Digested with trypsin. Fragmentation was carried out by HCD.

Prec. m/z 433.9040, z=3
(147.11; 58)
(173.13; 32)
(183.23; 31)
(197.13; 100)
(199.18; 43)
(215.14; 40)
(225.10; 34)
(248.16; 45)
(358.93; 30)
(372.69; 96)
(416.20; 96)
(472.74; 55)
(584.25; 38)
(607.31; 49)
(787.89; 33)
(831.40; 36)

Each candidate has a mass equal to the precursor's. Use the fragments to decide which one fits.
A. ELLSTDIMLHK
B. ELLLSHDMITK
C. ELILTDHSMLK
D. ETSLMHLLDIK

B, namely ELLLSHDMITK. The number of matched b and y ions is 2 for A, 7 for B, 4 for C and 1 for D.

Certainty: almost certain, 99%
Fragment ions:
| m/z | ion |
|---|---|
| 147.11 | y1 |
| 248.16 | y2 |
| 607.31 | y5 |
| 372.69 | y6^2+ |
| 831.40 | y7 |
| 416.20 | y7^2+ |
| 472.74 | y8^2+ |
| 215.14 | a2 |